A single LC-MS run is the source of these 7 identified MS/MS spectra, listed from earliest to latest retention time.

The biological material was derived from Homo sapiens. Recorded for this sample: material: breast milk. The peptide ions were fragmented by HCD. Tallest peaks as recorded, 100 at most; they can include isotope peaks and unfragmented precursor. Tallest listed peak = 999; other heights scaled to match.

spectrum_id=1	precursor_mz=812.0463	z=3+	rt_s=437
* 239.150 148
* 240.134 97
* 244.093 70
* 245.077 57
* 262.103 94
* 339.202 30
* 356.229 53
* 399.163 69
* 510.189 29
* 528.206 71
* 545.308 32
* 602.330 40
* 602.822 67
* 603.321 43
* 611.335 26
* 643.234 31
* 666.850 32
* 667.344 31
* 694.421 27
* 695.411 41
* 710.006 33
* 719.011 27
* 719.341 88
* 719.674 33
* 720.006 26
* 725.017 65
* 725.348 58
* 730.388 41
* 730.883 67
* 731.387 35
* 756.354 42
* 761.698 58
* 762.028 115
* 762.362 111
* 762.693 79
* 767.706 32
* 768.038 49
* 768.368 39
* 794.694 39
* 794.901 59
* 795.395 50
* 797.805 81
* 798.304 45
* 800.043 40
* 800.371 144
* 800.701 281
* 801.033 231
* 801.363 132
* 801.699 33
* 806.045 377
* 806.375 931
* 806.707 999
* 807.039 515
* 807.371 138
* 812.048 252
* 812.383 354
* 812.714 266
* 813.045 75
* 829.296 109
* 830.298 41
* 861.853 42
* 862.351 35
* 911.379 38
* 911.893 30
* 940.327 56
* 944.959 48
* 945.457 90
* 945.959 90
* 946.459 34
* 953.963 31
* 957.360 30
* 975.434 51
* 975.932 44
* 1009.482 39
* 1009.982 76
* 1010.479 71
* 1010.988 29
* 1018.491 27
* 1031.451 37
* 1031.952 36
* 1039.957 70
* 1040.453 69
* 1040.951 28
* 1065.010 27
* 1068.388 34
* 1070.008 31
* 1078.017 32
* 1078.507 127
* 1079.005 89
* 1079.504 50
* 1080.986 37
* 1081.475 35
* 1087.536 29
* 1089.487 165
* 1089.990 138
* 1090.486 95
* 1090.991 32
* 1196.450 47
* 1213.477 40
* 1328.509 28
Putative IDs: {"QKVEKVKHEDQQQGEDEHQD": "very strong, 99%"}
Formula: C99H156N32O40
Explained intensity: 79%
Bonds covered: 14 of 19
Interpreted peaks: y2 = 262.103, y3 = 399.163, y4 = 528.206, y5 = 643.234, y7 = 829.296, y8 = 957.360, y10 = 1213.477, y11 = 1328.509, y13++ = 797.805, y14++ = 861.853, y15++ = 911.379, y16++ = 975.434, y17++ = 1039.957, y18++ = 1089.487, b3 = 356.229, b10++ = 611.335, b16++ = 953.963, b17++ = 1018.491, y2-H2O = 244.093, y2-NH3 = 245.077, y4-H2O = 510.189, y8-NH3 = 940.327, y9-NH3 = 1068.388, y10-NH3 = 1196.450, y17-NH3++ = 1031.451, y18-NH3++ = 1080.986, b2-H2O = 239.150, b2-NH3 = 240.134, b3-NH3 = 339.202, b6-H2O = 694.421, b6-NH3 = 695.411, b9-NH3++ = 545.308, b10-H2O++ = 602.330, b10-NH3++ = 602.822, b11-NH3++ = 666.850, b12-H2O++ = 730.388, b12-NH3++ = 730.883, b13-NH3++ = 794.901, b16-H2O++ = 944.959, b16-NH3++ = 945.457, b17-H2O++ = 1009.482, b17-NH3++ = 1009.982, b18-H2O++ = 1078.017, b18-NH3++ = 1078.507, p-H2O+++ = 806.045, p-NH3+++ = 806.375, p+++ = 812.048, b10-NH3++ isotope = 603.321, b12-NH3++ isotope = 731.387, y13++ isotope = 798.304, p-NH3+++ isotope = 806.707, p-NH3+++ 2nd isotope = 807.039, p-NH3+++ 3rd isotope = 807.371, p+++ isotope = 812.383, p+++ 2nd isotope = 812.714, p+++ 3rd isotope = 813.045, y7 isotope = 830.298, y14++ isotope = 862.351, b16-NH3++ isotope = 945.959, b16-NH3++ 2nd isotope = 946.459, y16++ isotope = 975.932, b17-NH3++ isotope = 1010.479, b17-NH3++ 2nd isotope = 1010.988, y17-NH3++ isotope = 1031.952, y17++ isotope = 1040.453, y17++ 2nd isotope = 1040.951, b18-NH3++ isotope = 1079.005, b18-NH3++ 2nd isotope = 1079.504, y18++ isotope = 1089.990, y18++ 2nd isotope = 1090.486, y18++ 3rd isotope = 1090.991

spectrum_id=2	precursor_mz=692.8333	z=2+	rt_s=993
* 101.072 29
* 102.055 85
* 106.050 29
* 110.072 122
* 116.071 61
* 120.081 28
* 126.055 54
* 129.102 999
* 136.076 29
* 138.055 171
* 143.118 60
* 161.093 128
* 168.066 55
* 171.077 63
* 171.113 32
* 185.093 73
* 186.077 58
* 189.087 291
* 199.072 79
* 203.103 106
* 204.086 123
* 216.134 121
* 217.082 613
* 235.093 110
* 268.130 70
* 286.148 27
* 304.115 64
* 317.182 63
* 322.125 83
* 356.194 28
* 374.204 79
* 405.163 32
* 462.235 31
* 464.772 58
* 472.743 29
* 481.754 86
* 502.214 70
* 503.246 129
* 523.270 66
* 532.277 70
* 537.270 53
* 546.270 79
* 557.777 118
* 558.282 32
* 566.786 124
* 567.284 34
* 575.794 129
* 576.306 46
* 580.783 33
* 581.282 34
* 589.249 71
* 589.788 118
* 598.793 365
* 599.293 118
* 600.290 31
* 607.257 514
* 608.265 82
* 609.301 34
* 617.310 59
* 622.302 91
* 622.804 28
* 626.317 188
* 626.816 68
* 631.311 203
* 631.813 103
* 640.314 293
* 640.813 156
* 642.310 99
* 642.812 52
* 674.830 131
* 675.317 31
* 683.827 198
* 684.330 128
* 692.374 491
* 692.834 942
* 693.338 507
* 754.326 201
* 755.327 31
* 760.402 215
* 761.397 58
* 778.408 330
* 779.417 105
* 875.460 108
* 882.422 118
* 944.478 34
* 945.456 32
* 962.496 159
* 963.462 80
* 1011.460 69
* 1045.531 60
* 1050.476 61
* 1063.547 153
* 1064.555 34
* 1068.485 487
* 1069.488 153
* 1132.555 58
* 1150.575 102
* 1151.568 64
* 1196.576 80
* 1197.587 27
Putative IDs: {"TSKGEKFPSTSES": "very strong, 99%"}
Formula: C58H93N15O24
Explained intensity: 71%
Bonds covered: 12 of 12
Interpreted peaks: y1 = 106.050, y2 = 235.093, y3 = 322.125, y6 = 607.257, y7 = 754.326, y8 = 882.422, y9 = 1011.460, y10 = 1068.485, y11 = 1196.576, y11++ = 598.793, y12++ = 642.310, b2 = 189.087, b3 = 317.182, b4 = 374.204, b5 = 503.246, b7 = 778.408, b8 = 875.460, b9 = 962.496, b9++ = 481.754, b10 = 1063.547, b10++ = 532.277, b11 = 1150.575, b11++ = 575.794, b12++ = 640.314, y2-H2O = 217.082, y3-H2O = 304.115, y4-H2O = 405.163, y6-H2O = 589.249, y10-H2O = 1050.476, y11-H2O++ = 589.788, b2-H2O = 171.077, b4-H2O = 356.194, b7-H2O = 760.402, b9-H2O = 944.478, b9-H2O++ = 472.743, b10-H2O = 1045.531, b10-H2O++ = 523.270, b11-H2O = 1132.555, b11-H2O++ = 566.786, b12-H2O++ = 631.311, a2 = 161.093, p-H2O++ = 683.827, p++ = 692.834, int PS = 185.093, int SK = 216.134, int GEKF = 462.235, int PSTSE = 502.214, imm. E = 102.055, imm. F = 120.081, b11-H2O++ isotope = 567.284, y11++ isotope = 599.293, y6 isotope = 608.265, b12-H2O++ isotope = 631.813, b12++ isotope = 640.813, y12++ isotope = 642.812, p-H2O++ isotope = 684.330, p++ isotope = 693.338, y7 isotope = 755.327, b7 isotope = 779.417, b10 isotope = 1064.555, y10 isotope = 1069.488, b11 isotope = 1151.568, y11 isotope = 1197.587

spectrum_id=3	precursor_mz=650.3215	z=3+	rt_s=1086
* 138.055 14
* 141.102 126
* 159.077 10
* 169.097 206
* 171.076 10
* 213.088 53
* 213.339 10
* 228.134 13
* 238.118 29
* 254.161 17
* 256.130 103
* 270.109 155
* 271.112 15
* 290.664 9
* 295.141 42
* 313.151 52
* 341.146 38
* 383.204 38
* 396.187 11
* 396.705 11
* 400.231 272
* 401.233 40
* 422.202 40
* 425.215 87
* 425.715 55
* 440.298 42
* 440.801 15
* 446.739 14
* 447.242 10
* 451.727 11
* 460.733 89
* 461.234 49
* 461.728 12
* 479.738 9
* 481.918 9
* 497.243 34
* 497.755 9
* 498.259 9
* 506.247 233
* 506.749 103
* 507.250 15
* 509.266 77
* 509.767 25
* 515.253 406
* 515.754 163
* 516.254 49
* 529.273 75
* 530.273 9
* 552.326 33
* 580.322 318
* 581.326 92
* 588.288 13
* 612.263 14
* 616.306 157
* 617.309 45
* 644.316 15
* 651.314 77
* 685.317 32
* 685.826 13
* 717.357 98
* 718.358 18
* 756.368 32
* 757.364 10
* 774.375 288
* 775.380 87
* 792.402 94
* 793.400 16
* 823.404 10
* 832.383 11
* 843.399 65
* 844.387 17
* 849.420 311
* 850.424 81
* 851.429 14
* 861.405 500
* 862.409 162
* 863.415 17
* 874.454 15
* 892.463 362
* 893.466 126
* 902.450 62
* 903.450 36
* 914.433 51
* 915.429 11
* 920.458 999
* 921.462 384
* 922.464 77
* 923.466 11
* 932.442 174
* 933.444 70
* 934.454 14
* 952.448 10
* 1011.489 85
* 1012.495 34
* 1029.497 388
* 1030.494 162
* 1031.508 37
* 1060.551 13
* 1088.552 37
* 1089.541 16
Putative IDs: {"RPSPAAPDGAPASGTSEPGRA": "very strong, 99%"}
Formula: C80H129N27O30
Explained intensity: 95%
Bonds covered: 13 of 20
Interpreted peaks: y4 = 400.231, y5 = 529.273, y6 = 616.306, y7 = 717.357, y8 = 774.375, y9 = 861.405, y10 = 932.442, y11 = 1029.497, y11++ = 515.253, y15++ = 685.317, y17++ = 756.368, b2 = 254.161, b6 = 580.322, b6++ = 290.664, b8 = 792.402, b8++ = 396.705, b9 = 849.420, b9++ = 425.215, b10 = 920.458, b10++ = 460.733, b11++ = 509.266, b12 = 1088.552, b13++ = 588.288, y4-NH3 = 383.204, y9-H2O = 843.399, y9-NH3 = 844.387, y9-H2O++ = 422.202, y10-H2O = 914.433, y11-H2O = 1011.489, y11-H2O++ = 506.247, b10-H2O = 902.450, b10-H2O++ = 451.727, a6 = 552.326, a10 = 892.463, a12 = 1060.551, p-H2O+++ = 644.316, int PA-CO = 141.102, int AS = 159.077, int PA = 169.097, int PD = 213.088, int SPA-H2O = 238.118, int SPA = 256.130, int PDG = 270.109, int PASG = 313.151, int APDG = 341.146, int PDG isotope = 271.112, y4 isotope = 401.233, b9++ isotope = 425.715, b10++ isotope = 461.234, y11-H2O++ isotope = 506.749, y11-H2O++ 2nd isotope = 507.250, b11++ isotope = 509.767, y11++ isotope = 515.754, y11++ 2nd isotope = 516.254, y5 isotope = 530.273, b6 isotope = 581.326, y6 isotope = 617.309, y7 isotope = 718.358, y8 isotope = 775.380, b8 isotope = 793.400, b9 isotope = 850.424, b9 2nd isotope = 851.429, y9 isotope = 862.409, y9 2nd isotope = 863.415, a10 isotope = 893.466, b10-H2O isotope = 903.450, y10-H2O isotope = 915.429, b10 isotope = 921.462, b10 2nd isotope = 922.464, b10 3rd isotope = 923.466, y10 isotope = 933.444, y10 2nd isotope = 934.454, y11-H2O isotope = 1012.495, y11 isotope = 1030.494

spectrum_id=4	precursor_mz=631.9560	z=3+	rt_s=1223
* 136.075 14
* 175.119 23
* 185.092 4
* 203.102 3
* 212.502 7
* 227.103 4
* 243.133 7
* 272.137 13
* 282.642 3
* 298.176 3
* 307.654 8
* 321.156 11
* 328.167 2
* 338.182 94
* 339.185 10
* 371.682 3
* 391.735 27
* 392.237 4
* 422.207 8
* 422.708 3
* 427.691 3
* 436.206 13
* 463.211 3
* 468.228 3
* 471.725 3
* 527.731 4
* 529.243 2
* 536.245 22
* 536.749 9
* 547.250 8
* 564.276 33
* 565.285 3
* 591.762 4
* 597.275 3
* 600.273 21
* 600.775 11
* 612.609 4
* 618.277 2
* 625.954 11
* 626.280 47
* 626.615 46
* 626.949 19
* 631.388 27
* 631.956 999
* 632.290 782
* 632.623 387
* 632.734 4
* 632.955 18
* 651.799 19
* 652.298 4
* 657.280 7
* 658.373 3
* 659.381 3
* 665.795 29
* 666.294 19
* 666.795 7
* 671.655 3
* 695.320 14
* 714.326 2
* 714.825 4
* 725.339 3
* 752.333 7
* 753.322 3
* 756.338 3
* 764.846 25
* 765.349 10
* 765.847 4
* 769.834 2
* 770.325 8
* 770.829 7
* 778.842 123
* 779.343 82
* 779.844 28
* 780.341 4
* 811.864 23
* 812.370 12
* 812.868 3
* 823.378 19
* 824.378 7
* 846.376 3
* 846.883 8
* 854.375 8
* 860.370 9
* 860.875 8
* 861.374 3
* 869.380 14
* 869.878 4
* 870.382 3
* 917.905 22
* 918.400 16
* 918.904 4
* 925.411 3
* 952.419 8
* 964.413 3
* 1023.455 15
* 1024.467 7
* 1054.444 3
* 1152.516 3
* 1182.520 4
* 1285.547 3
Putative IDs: {"RDGREQEAEQMPEYR": "very strong, 99%"}
Formula: C76H120N26O29S
Explained intensity: 93%
Bonds covered: 13 of 14
Interpreted peaks: y1 = 175.119, y2 = 338.182, y4 = 564.276, y4++ = 282.642, y5 = 695.320, y6 = 823.378, y7 = 952.419, y8 = 1023.455, y9 = 1152.516, y13++ = 811.864, y14++ = 869.380, b2 = 272.137, b4++ = 243.133, b5++ = 307.654, b6++ = 371.682, b7++ = 436.206, b8++ = 471.725, b9++ = 536.245, b10++ = 600.273, b11++ = 665.795, b12++ = 714.326, b13++ = 778.842, b14++ = 860.370, y2-NH3 = 321.156, y4-NH3 = 547.250, b4-NH3 = 468.228, b5-NH3 = 597.275, b6-NH3 = 725.339, b7-NH3 = 854.375, b7-NH3++ = 427.691, b8-NH3 = 925.411, b8-NH3++ = 463.211, b9-NH3 = 1054.444, b9-NH3++ = 527.731, b10-NH3 = 1182.520, b10-NH3++ = 591.762, b11-NH3++ = 657.280, b13-H2O++ = 769.834, b13-NH3++ = 770.325, p-H2O+++ = 625.954, p-NH3+++ = 626.280, p+++ = 631.956, int PE = 227.103, imm. Y = 136.075, y2 isotope = 339.185, b9++ isotope = 536.749, y4 isotope = 565.285, b10++ isotope = 600.775, p-NH3+++ isotope = 626.615, p-NH3+++ 2nd isotope = 626.949, p+++ isotope = 632.290, p+++ 2nd isotope = 632.623, p+++ 3rd isotope = 632.955, b11++ isotope = 666.294, b11++ 2nd isotope = 666.795, b12++ isotope = 714.825, b13-NH3++ isotope = 770.829, b13++ isotope = 779.343, b13++ 2nd isotope = 779.844, b13++ 3rd isotope = 780.341, y13++ isotope = 812.370, y13++ 2nd isotope = 812.868, y6 isotope = 824.378, b14++ isotope = 860.875, b14++ 2nd isotope = 861.374, y14++ isotope = 869.878, y14++ 2nd isotope = 870.382, y8 isotope = 1024.467

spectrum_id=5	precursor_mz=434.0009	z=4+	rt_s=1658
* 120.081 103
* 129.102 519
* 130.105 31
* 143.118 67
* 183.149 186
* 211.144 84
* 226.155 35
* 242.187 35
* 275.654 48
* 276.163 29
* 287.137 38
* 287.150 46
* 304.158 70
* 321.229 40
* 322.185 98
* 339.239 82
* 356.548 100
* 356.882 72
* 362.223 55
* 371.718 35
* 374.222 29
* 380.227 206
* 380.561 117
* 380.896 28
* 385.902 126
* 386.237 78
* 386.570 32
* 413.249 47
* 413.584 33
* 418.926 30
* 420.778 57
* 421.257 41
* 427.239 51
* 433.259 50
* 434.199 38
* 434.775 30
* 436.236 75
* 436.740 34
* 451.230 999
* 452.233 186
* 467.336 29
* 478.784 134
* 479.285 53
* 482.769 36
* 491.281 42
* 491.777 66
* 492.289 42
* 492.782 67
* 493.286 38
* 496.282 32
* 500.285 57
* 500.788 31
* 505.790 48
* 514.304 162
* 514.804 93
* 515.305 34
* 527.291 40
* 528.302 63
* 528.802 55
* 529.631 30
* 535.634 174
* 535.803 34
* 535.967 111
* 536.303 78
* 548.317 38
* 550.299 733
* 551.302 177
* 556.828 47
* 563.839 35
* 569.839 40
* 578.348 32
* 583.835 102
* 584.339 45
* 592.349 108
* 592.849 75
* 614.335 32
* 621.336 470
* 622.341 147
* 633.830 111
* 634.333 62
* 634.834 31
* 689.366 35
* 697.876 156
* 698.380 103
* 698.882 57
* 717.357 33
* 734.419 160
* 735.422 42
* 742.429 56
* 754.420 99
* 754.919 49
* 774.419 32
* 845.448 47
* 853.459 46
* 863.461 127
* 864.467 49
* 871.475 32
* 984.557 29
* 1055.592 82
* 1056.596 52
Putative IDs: {"KPLKSGMKELAVFRE": "very strong, 99%"}
Formula: C78H133N21O21S
Explained intensity: 63%
Bonds covered: 11 of 14
Interpreted peaks: y2 = 304.158, y3 = 451.230, y4 = 550.299, y4++ = 275.654, y5 = 621.336, y6 = 734.419, y7 = 863.461, y8++ = 496.282, y11++ = 633.830, y12++ = 697.876, y13++ = 754.420, y14+++ = 535.634, b2 = 226.155, b3 = 339.239, b4 = 467.336, b7 = 742.429, b7++ = 371.718, b9++ = 500.285, b10++ = 556.828, b11++ = 592.349, y2-NH3 = 287.137, y7-H2O = 845.448, y12-NH3++ = 689.366, b3-H2O = 321.229, b9-H2O++ = 491.281, b9-NH3++ = 491.777, b10-NH3++ = 548.317, b11-NH3++ = 583.835, int PL-CO = 183.149, int PL = 211.144, int LK = 242.187, int LKSG = 386.237, int PLKSGM = 614.335, imm. F = 120.081, y3 isotope = 452.233, b9++ isotope = 500.788, y14+++ isotope = 535.967, y14+++ 2nd isotope = 536.303, y4 isotope = 551.302, b11-NH3++ isotope = 584.339, b11++ isotope = 592.849, y5 isotope = 622.341, y11++ isotope = 634.333, y11++ 2nd isotope = 634.834, y12++ isotope = 698.380, y12++ 2nd isotope = 698.882, y6 isotope = 735.422, y13++ isotope = 754.919, y7 isotope = 864.467

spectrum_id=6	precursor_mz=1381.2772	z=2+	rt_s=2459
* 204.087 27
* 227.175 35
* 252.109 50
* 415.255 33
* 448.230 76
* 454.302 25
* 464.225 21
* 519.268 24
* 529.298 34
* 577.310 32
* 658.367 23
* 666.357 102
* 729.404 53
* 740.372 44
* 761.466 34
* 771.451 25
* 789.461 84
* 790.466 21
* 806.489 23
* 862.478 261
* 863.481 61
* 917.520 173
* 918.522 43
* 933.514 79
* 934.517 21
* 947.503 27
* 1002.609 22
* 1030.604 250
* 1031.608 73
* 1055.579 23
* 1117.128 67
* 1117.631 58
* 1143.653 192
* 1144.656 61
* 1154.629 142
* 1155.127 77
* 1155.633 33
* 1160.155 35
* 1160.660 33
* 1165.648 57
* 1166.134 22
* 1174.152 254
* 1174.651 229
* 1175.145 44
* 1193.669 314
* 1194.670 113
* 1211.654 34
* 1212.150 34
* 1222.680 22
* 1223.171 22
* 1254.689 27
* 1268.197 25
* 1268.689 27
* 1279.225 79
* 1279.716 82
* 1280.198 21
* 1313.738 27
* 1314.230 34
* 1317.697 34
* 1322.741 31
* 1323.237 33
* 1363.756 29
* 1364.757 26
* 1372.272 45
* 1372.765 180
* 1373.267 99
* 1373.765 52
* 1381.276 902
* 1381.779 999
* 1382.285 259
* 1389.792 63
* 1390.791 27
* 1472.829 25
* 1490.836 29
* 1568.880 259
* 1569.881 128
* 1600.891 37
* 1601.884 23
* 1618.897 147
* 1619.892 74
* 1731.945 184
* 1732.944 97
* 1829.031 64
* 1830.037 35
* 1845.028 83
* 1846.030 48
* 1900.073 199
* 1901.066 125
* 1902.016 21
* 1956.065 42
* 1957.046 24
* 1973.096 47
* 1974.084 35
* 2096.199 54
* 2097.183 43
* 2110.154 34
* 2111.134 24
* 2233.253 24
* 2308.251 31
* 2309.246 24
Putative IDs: {"LLLNPTHQIYPVTQPLAPVHNPISV": "very strong, 99%"}
Formula: C129H205N33O34
Explained intensity: 93%
Bonds covered: 19 of 24
Interpreted peaks: y4 = 415.255, y5 = 529.298, y6 = 666.357, y8 = 862.478, y9 = 933.514, y11 = 1143.653, y13 = 1372.765, y15 = 1568.880, y16 = 1731.945, y17 = 1845.028, y18 = 1973.096, y19 = 2110.154, y19++ = 1055.579, y21 = 2308.251, y21++ = 1154.629, y22++ = 1211.654, y23++ = 1268.197, b2 = 227.175, b4 = 454.302, b7 = 789.461, b8 = 917.520, b9 = 1030.604, b10 = 1193.669, b12 = 1389.792, b13 = 1490.836, b14 = 1618.897, b16 = 1829.031, b17 = 1900.073, b19 = 2096.199, b20 = 2233.253, b20++ = 1117.128, b21++ = 1174.152, b22++ = 1222.680, b23++ = 1279.225, b24++ = 1322.741, y12-NH3 = 1254.689, y18-NH3 = 1956.065, b7-H2O = 771.451, b13-H2O = 1472.829, b14-H2O = 1600.891, b24-H2O++ = 1313.738, a7 = 761.466, a9 = 1002.609, p-H2O++ = 1372.272, p++ = 1381.276, int HN = 252.109, int PVHN = 448.230, int PTHQ = 464.225, int PTHQI = 577.310, int PVHNPI = 658.367, int PTHQIY = 740.372, b7 isotope = 790.466, y8 isotope = 863.481, b8 isotope = 918.522, y9 isotope = 934.517, b9 isotope = 1031.608, b20++ isotope = 1117.631, y11 isotope = 1144.656, y21++ isotope = 1155.127, y21++ 2nd isotope = 1155.633, b21++ isotope = 1174.651, b21++ 2nd isotope = 1175.145, b10 isotope = 1194.670, y22++ isotope = 1212.150, b22++ isotope = 1223.171, y23++ isotope = 1268.689, b23++ isotope = 1279.716, b24-H2O++ isotope = 1314.230, b24++ isotope = 1323.237, y13 isotope = 1373.765, p++ isotope = 1381.779, p++ 2nd isotope = 1382.285, b12 isotope = 1390.791, y15 isotope = 1569.881, b14-H2O isotope = 1601.884, b14 isotope = 1619.892, y16 isotope = 1732.944, b16 isotope = 1830.037, y17 isotope = 1846.030, b17 isotope = 1901.066, y18 isotope = 1974.084, y21 isotope = 2309.246

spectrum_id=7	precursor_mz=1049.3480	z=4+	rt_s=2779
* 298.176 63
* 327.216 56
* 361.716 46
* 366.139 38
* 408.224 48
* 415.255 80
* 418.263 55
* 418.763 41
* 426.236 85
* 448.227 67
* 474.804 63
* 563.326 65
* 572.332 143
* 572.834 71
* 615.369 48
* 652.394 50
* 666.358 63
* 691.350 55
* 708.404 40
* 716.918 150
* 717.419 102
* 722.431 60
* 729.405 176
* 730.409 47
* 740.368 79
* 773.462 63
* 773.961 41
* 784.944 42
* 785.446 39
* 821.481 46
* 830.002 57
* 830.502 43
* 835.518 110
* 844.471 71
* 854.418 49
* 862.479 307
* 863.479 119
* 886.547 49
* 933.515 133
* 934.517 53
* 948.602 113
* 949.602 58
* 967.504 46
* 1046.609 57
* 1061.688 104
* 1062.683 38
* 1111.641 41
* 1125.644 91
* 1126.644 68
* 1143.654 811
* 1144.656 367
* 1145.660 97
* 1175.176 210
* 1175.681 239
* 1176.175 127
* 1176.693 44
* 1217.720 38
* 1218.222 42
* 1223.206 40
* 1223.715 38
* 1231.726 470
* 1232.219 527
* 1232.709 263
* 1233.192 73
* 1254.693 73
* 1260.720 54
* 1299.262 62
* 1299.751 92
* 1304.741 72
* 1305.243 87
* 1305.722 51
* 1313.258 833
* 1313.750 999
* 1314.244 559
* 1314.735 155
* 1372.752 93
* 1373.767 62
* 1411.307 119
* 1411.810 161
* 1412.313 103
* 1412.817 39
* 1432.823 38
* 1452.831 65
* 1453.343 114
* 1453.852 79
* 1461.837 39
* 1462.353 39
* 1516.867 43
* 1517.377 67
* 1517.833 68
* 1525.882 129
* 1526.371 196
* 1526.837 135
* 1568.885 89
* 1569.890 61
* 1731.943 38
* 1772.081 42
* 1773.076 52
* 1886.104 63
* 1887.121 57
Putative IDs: {"RAVPVQALLLNQELLLNPTHQIYPVTQPLAPVHNPISV with an M+1 precursor": "strong, 90%"}
Formula: C193H314N52O52
Explained intensity: 89%
Bonds covered: 22 of 37
Interpreted peaks: y4 = 415.255, y6 = 666.358, y8 = 862.479, y9 = 933.515, y10 = 1046.609, y11 = 1143.654, y11++ = 572.332, y13 = 1372.752, y15 = 1568.885, y15++ = 784.944, y16 = 1731.943, b3 = 327.216, b7 = 722.431, b7++ = 361.716, b8 = 835.518, b8++ = 418.263, b9 = 948.602, b9++ = 474.804, b10 = 1061.688, b12++ = 652.394, b13 = 1432.823, b13++ = 716.918, b14++ = 773.462, b15++ = 830.002, b16 = 1772.081, b16++ = 886.547, b17 = 1886.104, b21++ = 1175.176, b22++ = 1231.726, b22+++ = 821.481, b23++ = 1313.258, b25++ = 1411.307, b26++ = 1461.837, b27++ = 1525.882, y8-H2O = 844.471, y11-H2O = 1125.644, y11-H2O++ = 563.326, y12-NH3 = 1254.693, b13-NH3++ = 708.404, b22-NH3++ = 1223.206, b23-NH3++ = 1304.741, b26-H2O++ = 1452.831, b27-H2O++ = 1516.867, int PVT = 298.176, int LNPT = 426.236, int PVHN = 448.227, int PTHQIY = 740.368, b8++ isotope = 418.763, y11++ isotope = 572.834, b13++ isotope = 717.419, b14++ isotope = 773.961, y15++ isotope = 785.446, b15++ isotope = 830.502, y8 isotope = 863.479, y9 isotope = 934.517, b9 isotope = 949.602, b10 isotope = 1062.683, y11-H2O isotope = 1126.644, y11 isotope = 1144.656, y11 2nd isotope = 1145.660, b21++ isotope = 1175.681, b21++ 2nd isotope = 1176.175, b22-NH3++ isotope = 1223.715, b22++ isotope = 1232.219, b22++ 2nd isotope = 1232.709, b23-NH3++ isotope = 1305.243, b23++ isotope = 1313.750, b23++ 2nd isotope = 1314.244, b23++ 3rd isotope = 1314.735, b25++ isotope = 1411.810, b25++ 2nd isotope = 1412.313, b25++ 3rd isotope = 1412.817, b26-H2O++ isotope = 1453.343, b26-H2O++ 2nd isotope = 1453.852, b27-H2O++ isotope = 1517.377, b27++ isotope = 1526.371, y15 isotope = 1569.890, b16 isotope = 1773.076, b17 isotope = 1887.121